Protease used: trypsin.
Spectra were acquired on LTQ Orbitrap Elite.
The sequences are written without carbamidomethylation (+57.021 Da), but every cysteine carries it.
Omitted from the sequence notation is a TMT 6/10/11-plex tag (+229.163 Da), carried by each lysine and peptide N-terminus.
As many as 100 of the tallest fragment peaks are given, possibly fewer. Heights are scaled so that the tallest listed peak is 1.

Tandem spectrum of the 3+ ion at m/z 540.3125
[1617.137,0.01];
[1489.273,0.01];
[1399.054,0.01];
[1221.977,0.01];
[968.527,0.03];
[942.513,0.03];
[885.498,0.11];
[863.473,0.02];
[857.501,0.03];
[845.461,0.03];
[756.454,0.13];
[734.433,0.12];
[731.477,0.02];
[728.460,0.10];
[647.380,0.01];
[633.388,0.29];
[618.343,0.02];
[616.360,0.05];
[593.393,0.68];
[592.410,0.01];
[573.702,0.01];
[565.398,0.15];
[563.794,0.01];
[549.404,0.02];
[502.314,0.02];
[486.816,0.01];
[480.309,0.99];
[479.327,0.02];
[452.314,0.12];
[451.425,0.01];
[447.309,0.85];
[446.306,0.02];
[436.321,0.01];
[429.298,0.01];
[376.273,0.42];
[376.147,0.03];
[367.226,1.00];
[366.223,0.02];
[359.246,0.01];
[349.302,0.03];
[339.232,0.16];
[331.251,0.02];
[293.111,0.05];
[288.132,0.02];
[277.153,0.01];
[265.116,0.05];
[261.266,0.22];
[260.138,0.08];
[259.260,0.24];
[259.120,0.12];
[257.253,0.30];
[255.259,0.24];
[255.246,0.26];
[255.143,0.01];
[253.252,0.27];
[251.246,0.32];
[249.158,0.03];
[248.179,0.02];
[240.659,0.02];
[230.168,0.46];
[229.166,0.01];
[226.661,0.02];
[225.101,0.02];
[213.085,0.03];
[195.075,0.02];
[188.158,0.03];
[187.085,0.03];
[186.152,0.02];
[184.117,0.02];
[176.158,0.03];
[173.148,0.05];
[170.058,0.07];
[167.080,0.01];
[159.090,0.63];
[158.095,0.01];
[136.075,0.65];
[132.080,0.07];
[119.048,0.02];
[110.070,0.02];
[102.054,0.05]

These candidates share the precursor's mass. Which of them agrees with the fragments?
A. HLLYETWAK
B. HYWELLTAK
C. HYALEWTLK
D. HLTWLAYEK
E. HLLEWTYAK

HLLYETWAK, option A.

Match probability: 0.99
Peak identities: 367.23 = b1 | 480.31 = b2 | 447.31 = y2 | 593.39 = b3 | 136.08 = imm(Y) | 159.09 = imm(W) | 230.17 = whole tag | 376.27 = y1 | 633.39 = y3 | 339.23 = a1 | 565.40 = a3 | 756.45 = b4 | 734.43 = y4 | 452.31 = a2 | 885.50 = b5 | 728.46 = a4 | 260.14 = internal TW-CO | 265.12 = internal YE-CO | 102.05 = imm(E) | 293.11 = internal YE | 616.36 = y3-NH3 | 968.53 = b6-H2O | 857.50 = a5 | 249.16 = internal LY-CO | 845.46 = y5-H2O | 184.12 = b1^2 | 240.66 = b2^2 | 110.07 = imm(H) | 288.13 = internal TW | 863.47 = y5 | 618.34 = y8-NH3^2 | 277.15 = internal LY | 359.25 = y1-NH3 | 429.30 = y2-H2O